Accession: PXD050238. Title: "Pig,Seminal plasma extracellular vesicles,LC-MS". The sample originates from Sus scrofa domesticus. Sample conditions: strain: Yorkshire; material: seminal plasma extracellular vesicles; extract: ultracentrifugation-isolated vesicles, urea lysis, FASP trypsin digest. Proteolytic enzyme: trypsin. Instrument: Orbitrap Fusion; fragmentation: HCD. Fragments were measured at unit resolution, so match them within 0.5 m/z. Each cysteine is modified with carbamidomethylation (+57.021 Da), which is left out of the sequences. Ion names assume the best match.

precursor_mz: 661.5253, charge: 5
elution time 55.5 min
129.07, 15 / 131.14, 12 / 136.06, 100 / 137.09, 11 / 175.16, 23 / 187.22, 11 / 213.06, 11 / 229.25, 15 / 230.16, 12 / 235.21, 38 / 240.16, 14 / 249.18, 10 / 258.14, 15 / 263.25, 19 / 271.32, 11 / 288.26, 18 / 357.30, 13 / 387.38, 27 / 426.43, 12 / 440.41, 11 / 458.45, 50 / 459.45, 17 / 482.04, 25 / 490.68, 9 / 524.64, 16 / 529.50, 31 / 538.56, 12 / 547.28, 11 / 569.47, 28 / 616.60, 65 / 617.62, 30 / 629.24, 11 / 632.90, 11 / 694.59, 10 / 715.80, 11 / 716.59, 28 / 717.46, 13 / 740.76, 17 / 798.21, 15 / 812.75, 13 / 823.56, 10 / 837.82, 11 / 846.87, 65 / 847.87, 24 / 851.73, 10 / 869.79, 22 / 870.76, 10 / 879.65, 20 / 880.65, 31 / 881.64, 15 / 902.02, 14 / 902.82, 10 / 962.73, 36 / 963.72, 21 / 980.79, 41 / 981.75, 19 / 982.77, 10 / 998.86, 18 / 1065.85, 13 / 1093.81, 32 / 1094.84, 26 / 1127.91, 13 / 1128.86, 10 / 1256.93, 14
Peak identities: {"y1": 175.16, "y2": 288.26, "y3": 387.38, "y4": 458.45, "y5": 529.50, "y6": 616.60, "y7": 715.80, "y8": 812.75, "y9": 869.79, "y10": 998.86, "y11": 1127.91, "y15++": 740.76, "y16++": 798.21, "y17++": 846.87, "b3": 357.30, "b5": 569.47, "b6": 716.59, "b7": 879.65, "b8": 980.79, "b9": 1093.81, "b10": 1256.93, "b10++": 629.24, "y2-NH3": 271.32, "b8-H2O": 962.73, "b7++ or y4-H2O": 440.41, "y9-H2O or a7": 851.73, "immonium Y": 136.06, "y4 isotope": 459.45, "y6 isotope": 617.62, "b6 isotope": 717.46, "y9 isotope": 870.76, "b8-H2O isotope": 963.72, "b8 isotope": 981.75, "b9 isotope": 1094.84, "y11 isotope": 1128.86}
Best hit: AERPDFYTIYVEQPDSAGHEEGPVSAAVIR
Confidence in the match: secure
Could also be: n/a
Modifications: none | Chemical formula: C146H219N39O49 | Calculated mass: 3302.5844 Da | Precursor mass error: +1.7 ppm | Intensity explained: 68% | Bonds covered: 21 of 29 | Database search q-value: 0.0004 | Neutral mass: 3302.590 Da